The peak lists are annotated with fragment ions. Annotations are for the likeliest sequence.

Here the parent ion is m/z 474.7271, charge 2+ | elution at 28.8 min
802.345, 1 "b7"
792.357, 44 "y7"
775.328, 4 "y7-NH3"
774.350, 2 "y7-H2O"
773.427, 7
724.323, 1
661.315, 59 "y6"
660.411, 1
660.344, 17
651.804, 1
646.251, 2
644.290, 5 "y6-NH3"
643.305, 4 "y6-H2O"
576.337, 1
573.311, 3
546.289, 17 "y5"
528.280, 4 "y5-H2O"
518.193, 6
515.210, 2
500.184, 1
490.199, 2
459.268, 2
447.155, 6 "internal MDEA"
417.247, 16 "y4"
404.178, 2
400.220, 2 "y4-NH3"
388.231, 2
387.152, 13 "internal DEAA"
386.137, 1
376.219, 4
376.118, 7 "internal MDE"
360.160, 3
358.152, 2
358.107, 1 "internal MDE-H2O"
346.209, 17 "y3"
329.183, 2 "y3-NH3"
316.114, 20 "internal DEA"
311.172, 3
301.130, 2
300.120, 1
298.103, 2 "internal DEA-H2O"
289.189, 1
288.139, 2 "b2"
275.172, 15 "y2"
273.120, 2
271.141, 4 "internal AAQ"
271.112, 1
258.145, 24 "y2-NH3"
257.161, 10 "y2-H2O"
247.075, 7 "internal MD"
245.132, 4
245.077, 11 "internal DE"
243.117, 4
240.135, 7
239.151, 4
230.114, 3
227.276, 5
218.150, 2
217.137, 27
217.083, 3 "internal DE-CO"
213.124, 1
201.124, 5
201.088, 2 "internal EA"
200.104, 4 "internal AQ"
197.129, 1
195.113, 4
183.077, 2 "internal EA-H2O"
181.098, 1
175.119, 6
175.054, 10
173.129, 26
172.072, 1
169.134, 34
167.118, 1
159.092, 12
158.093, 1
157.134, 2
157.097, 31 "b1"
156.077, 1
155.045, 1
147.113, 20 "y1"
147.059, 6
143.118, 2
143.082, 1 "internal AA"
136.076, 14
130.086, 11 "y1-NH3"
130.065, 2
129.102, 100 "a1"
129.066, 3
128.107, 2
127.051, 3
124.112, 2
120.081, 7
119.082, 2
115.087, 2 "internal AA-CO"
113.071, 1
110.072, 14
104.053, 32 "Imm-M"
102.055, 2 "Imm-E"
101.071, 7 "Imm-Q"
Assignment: (carb)-LMDEAAQK, likely
Observed mass: 947.440 Da

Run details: The protein sample was treated with trypsin for digestion. Note that fragmentation was by HCD.